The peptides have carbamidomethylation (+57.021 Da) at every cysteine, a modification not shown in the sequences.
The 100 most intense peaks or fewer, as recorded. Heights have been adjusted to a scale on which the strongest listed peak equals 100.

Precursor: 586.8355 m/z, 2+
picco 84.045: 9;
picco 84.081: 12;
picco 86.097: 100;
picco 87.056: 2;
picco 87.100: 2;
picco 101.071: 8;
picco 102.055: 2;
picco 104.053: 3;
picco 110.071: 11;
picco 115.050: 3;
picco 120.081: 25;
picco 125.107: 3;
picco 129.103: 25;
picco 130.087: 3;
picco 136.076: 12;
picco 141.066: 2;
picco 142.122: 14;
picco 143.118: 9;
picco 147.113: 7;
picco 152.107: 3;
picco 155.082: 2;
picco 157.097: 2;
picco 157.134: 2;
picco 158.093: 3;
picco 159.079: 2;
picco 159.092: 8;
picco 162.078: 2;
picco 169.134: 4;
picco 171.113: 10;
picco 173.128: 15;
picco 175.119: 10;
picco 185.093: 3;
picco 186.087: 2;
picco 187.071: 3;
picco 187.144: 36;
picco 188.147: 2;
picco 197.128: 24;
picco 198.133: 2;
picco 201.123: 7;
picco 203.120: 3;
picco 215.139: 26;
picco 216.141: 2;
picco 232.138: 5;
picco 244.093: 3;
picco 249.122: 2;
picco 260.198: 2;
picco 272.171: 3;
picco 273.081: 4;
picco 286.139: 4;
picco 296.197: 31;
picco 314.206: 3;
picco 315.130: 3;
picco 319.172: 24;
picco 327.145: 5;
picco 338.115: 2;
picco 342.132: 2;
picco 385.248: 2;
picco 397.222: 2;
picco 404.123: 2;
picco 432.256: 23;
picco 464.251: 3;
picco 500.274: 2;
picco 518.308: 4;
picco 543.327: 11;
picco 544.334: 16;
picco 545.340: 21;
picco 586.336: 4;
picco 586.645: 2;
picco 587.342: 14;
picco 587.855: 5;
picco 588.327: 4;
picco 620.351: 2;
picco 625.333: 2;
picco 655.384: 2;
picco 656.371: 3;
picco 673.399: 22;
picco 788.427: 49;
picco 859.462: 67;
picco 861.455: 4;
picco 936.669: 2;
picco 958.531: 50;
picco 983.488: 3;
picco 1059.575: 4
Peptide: LTVADQLLSGR
Probability correct: 99%
Calculated monoisotopic mass: 1171.6561 Da
Intensity explained: 70%
Backbone bonds with an ion: 10 of 10
Residues whose order the peaks leave open: none
Ion assignments:
| m/z | ion |
|---|---|
| 84.05 | imm Q-NH3 |
| 86.10 | imm L/I |
| 87.10 | imm L/I isotope |
| 101.07 | imm Q |
| 143.12 | VA-CO internal |
| 158.09 | y1-NH3 |
| 171.11 | VA internal |
| 173.13 | TV-CO internal |
| 175.12 | y1 |
| 187.07 | AD internal |
| 187.14 | a2 |
| 188.15 | a2 isotope |
| 197.13 | b2-H2O |
| 198.13 | b2-H2O isotope |
| 201.12 | TV internal |
| 215.14 | b2 |
| 216.14 | b2 isotope |
| 232.14 | y2 |
| 244.09 | DQ internal |
| 286.14 | VAD internal |
| 296.20 | b3-H2O |
| 314.21 | b3 |
| 315.13 | ADQ internal |
| 319.17 | y3 |
| 385.25 | b4 |
| 432.26 | y4 |
| 500.27 | b5 |
| 545.34 | y5 |
| 655.38 | y6-H2O |
| 656.37 | y6-NH3 |
| 673.40 | y6 |
| 788.43 | y7 |
| 859.46 | y8 |
| 958.53 | y9 |
| 1059.58 | y10 |

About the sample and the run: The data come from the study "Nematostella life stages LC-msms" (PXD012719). In terms of species, the sample is from Nematostella vectensis. The protease here was trypsin. Measured on Q Exactive. Peaks come from MaxQuant's processed lists, in which most multiply charged fragments are given as 1+.